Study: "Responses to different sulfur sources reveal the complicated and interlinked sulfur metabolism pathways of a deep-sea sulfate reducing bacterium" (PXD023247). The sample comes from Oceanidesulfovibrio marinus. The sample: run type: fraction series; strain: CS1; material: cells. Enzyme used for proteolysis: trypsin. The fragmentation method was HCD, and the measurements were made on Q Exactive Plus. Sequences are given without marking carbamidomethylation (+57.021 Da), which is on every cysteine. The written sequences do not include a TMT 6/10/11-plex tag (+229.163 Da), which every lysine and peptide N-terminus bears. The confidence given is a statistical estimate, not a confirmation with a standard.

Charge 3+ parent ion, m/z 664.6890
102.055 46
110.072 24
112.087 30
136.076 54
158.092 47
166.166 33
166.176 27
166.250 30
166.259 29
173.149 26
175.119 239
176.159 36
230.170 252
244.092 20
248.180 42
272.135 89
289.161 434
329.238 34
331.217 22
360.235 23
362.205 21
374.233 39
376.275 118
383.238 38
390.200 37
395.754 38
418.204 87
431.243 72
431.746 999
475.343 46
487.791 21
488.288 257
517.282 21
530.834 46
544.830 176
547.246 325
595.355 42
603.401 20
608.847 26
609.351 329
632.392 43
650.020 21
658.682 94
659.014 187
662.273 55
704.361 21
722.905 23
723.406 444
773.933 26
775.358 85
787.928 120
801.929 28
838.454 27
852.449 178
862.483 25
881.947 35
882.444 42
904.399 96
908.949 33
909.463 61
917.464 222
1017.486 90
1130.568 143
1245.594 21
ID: CKDIIEIDEENR, high
Mods: only the fixed ones
Calculated monoisotopic mass: 1991.0399 Da
Bonds covered: 11 of 11
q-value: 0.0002
Precursor neutral mass: 1991.045 Da
Peaks accounted for: E immonium = 102.055, R-NH3 immonium = 112.087, y1-NH3 = 158.092, y1 = 175.119, cleaved tag = 230.170, int(EN) = 244.092, y2-NH3 = 272.135, y2 = 289.161, a1 = 362.205, b2^2+ = 374.233, b1 = 390.200, y3 = 418.204, b3^2+ = 431.746, b4^2+ = 488.288, b5^2+ = 544.830, y4 = 547.246, b6^2+ = 609.351, p-H2O^3+ = 658.682, p-NH3^3+ = 659.014, y5 = 662.273, b8^2+ = 723.406, y6 = 775.358, b9^2+ = 787.928, y11^2+ = 801.929, b10^2+ = 852.449, b3 = 862.483, y7 = 904.399, b11^2+ = 909.463, y8 = 1017.486, y9 = 1130.568, y10 = 1245.594